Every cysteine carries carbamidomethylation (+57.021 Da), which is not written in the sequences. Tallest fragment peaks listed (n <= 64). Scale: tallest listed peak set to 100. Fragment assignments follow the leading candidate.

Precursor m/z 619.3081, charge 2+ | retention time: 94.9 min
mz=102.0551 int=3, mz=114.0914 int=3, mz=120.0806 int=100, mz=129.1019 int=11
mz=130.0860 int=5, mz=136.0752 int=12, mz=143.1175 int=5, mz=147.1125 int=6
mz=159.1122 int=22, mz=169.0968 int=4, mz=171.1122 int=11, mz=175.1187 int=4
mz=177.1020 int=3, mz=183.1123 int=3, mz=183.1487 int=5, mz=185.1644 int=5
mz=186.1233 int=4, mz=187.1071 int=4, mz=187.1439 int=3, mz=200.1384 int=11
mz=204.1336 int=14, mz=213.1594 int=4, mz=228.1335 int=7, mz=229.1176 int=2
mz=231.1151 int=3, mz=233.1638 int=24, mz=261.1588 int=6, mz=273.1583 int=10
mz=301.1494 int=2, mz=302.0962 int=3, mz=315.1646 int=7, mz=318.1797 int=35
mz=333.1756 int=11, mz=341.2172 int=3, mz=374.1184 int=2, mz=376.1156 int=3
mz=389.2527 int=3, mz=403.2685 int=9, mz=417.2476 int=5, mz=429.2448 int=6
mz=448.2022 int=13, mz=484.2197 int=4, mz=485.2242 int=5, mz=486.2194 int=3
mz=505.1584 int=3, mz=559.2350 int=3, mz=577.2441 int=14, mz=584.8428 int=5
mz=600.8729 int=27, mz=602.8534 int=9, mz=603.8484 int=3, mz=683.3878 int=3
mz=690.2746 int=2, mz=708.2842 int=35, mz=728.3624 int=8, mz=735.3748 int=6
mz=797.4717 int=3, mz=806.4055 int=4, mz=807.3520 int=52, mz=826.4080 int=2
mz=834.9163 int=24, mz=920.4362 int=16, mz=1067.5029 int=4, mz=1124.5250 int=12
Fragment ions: imm. F (120.0806) | y7 (807.3520) | b3 (318.1797) | y6 (708.2842) | int FI-CO (233.1638) | y8 (920.4362) | y2 (204.1336) | y5 (577.2441) | y4 (448.2022) | y10 (1124.5250) | y3 (333.1756) | y1-H2O (129.1019) | b2 (171.1122) | y3-H2O (315.1646) | y1 (147.1125) | int FI (261.1588) | int IV-CO (185.1644) | y1-NH3 (130.0860) | a2 (143.1175) | int GFIV (417.2476) | y2-NH3 (187.1071) | int IV (213.1594) | y2-H2O (186.1233) | y9 (1067.5029) | y5-H2O (559.2350) | int MEDE (505.1584) | imm. E (102.0551) | int DEG (302.0962) | int VM (231.1151) | int MED (376.1156) | y6-H2O (690.2746) | int EDE (374.1184)
Best candidate: LGFIVMEDEGK
P(correct): 0.99
Molecular formula: C55H88N12O18S | Intensity explained: 66% | Bond coverage: 10 of 10 | Observed mass: 1236.602 Da | Residues whose order the peaks leave open: none

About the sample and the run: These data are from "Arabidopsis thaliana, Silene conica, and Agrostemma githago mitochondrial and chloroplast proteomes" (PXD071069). The sample: organism: Arabidopsis thaliana; strain: Col-0; material: purified chloroplasts from rosette leaves; time: about 9 weeks after sowing; medium: potting mix, short day (10 h light); extract: PreOmics iST lysis, S-trap tryptic digest. Cleavage enzyme: trypsin. Instrument and fragmentation method: Q Exactive HF, HCD.